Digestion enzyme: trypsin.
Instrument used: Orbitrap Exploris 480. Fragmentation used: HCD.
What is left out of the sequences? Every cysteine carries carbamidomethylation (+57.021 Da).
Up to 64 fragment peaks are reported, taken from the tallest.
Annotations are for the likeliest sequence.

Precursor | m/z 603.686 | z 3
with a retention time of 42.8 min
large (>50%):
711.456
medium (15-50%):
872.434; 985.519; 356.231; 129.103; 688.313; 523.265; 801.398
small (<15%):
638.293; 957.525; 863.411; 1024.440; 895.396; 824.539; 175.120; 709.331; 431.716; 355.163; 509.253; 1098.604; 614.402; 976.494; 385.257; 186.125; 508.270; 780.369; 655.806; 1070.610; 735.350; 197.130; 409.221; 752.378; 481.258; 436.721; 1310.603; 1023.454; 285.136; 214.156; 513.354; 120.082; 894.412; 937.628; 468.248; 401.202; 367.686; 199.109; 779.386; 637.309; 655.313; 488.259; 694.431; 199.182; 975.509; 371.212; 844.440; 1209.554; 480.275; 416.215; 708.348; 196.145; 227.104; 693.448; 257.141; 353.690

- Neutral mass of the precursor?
  The m/z less the proton mass (1.00728), all multiplied by 3, is 1808.036 Da.

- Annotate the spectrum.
  175.120,y1 +R
385.257,y3 +PL
513.354,y4 +K
614.402,y5 +T
711.456,y6 +P
356.231,y6(2+)
824.539,y7 +I
937.628,y8 +I
688.313,b5
801.398,b6 +I
401.202,b6(2+)
872.434,b7 +A
436.721,b7(2+)
985.519,b8 +I
1098.604,b9 +I
693.448,y6-18
694.431,y6-17
844.440,a7
957.525,a8
1070.610,a9
199.109,internal-PT

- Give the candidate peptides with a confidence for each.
    RICEEIAIIPTKPLR (99%)

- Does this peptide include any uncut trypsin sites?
  1: after R1.

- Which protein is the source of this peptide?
  Small ribosomal subunit protein eS17 (LOC113506555, A0A7E5WY31), residues 33 to 47.